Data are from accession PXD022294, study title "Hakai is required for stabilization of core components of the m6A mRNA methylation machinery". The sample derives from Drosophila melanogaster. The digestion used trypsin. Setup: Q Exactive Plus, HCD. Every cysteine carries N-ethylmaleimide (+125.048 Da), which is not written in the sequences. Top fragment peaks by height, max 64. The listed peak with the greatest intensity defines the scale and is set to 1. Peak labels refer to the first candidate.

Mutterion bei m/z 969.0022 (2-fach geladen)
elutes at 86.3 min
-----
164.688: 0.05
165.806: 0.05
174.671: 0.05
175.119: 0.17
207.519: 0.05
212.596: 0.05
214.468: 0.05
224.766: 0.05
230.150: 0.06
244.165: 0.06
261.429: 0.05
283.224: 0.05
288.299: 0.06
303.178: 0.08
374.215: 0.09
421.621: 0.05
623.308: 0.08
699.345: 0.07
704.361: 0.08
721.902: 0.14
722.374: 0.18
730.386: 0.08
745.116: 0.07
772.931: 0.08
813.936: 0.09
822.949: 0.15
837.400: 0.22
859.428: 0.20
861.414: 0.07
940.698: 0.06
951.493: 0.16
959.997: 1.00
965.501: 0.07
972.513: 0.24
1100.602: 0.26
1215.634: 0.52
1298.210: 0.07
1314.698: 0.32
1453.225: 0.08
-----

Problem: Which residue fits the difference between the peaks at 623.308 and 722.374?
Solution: The spacing comes out at 99.066. That corresponds to valine (V), residue mass 99.068.

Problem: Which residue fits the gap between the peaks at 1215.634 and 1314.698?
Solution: The two peaks differ by 99.064; this matches valine (V), residue mass 99.068.

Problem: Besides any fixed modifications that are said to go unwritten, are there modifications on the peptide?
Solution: Negative.

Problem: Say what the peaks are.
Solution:
prec-H2O(2+)	959.997
y10	1215.634
y11	1314.698
y9	1100.602
y8	972.513
b7	837.400
y7	859.428
b6	722.374
y1	175.119
y14(2+)	822.949
y12(2+)	721.902
y3	374.215
b5	623.308
b6-H2O	704.361
y6	730.386
y2	303.178
b8	965.501
internal-TK	230.150

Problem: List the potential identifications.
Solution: EYTTKVDKLELNEAQR
Probability: 99%

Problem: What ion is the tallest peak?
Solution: m/z 959.997: prec-H2O(2+), the whole peptide after loss of water.